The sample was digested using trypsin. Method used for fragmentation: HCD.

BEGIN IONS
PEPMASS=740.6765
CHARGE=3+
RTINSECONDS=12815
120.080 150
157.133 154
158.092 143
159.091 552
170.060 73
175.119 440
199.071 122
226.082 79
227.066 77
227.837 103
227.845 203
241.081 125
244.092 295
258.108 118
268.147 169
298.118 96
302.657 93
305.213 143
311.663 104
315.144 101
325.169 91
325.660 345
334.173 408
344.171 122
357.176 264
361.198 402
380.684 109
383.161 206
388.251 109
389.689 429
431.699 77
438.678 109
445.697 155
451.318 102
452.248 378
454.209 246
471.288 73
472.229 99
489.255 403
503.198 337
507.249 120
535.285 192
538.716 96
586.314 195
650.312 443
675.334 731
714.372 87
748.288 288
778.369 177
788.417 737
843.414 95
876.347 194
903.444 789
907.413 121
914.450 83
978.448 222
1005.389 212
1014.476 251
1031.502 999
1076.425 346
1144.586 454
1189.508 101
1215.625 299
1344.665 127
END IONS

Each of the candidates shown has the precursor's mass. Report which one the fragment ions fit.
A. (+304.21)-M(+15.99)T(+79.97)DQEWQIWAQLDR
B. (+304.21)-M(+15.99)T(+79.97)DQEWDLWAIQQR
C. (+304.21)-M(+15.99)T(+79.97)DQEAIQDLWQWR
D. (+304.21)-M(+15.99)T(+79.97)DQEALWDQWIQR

Option: C; peptide: (+304.21)-M(+15.99)T(+79.97)DQEAIQDLWQWR. Counting the matched b and y ions gives 8 for A, 7 for B, 16 for C and 11 for D.

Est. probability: 99%
Annotation:
158.09 y1-NH3
159.09 imm. W
175.12 y1
244.09 int. DQ
258.11 int. QE
305.21 cleaved tag
315.14 int. WQ
344.17 y2-NH3
357.18 int. IQD
361.20 y2
452.25 b1
472.23 y3-NH3
489.26 y3
507.25 y7-H2O^2
535.29 b2-H3PO4
650.31 b3-H3PO4
675.33 y4
748.29 b3
778.37 b4-H3PO4
788.42 y5
876.35 b4
903.44 y6
907.41 b5-H3PO4
978.45 b6-H3PO4
1005.39 b5
1014.48 y7-NH3
1031.50 y7
1076.43 b6
1144.59 y8
1189.51 b7
1215.63 y9
1344.67 y10